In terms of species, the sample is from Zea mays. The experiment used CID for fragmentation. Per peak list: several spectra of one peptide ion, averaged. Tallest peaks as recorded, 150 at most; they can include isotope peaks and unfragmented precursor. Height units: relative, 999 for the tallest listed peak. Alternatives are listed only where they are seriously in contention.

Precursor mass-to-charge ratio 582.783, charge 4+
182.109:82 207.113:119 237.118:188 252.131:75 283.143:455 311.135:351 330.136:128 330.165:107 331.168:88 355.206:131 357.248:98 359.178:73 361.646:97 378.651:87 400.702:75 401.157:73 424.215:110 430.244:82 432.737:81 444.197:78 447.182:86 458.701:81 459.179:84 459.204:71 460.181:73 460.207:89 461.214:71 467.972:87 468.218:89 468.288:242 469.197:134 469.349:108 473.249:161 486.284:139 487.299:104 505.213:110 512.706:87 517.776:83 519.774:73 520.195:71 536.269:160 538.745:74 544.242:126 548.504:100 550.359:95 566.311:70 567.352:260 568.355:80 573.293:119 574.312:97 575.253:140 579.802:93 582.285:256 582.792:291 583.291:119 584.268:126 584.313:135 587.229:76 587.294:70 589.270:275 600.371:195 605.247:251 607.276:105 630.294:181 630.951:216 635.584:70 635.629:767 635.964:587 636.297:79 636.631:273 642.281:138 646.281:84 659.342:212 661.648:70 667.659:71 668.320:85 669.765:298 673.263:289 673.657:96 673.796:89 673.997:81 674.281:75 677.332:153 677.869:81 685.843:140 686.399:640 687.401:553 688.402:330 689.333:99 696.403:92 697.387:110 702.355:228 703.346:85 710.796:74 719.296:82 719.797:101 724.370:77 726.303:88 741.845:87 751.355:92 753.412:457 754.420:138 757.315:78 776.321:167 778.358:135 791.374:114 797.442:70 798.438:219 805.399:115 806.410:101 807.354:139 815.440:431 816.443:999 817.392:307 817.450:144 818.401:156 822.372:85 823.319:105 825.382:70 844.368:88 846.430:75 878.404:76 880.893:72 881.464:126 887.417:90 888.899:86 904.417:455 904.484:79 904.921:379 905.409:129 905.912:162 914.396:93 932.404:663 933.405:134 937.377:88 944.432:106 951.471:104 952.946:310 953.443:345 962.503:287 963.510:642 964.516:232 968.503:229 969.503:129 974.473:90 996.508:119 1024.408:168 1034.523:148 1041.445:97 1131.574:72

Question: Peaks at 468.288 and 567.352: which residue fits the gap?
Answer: The two peaks differ by 99.064; this matches valine (V), residue mass 99.068.

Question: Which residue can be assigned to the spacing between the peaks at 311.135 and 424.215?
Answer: The observed gap, 113.080, agrees with the residue mass of leucine or isoleucine (L/I), 113.084.

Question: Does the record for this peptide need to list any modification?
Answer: No reportable modification.

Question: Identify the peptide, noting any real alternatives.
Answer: FYLPGSYMHTYSQGEVIHAK (confidence 0.99)

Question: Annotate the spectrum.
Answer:
283.143	a2
311.135	b2
355.206	y3
424.215	b3
432.737	y8-NH3²⁺
468.288	y4
567.352	y5
568.355	y5 M+1
635.629	y17³⁺
635.964	y17³⁺ M+1
636.297	y17³⁺ M+2
673.263	internal-PGSYMH
696.403	y6
741.845	y13-H2O²⁺
753.412	y7
754.420	y7 M+1
881.464	y8
904.417	y16²⁺
904.921	y16²⁺ M+1
905.409	y16²⁺ M+2
905.912	y16²⁺ M+3
944.432	y17-NH3²⁺
951.471	y9-NH3
952.946	y17²⁺
953.443	y17²⁺ M+1
968.503	y9
969.503	y9 M+1
1131.574	y10

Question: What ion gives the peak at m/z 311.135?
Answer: The peak at m/z 311.135 is the ion b2, which here means the first 2 residues (FY), charge 1+.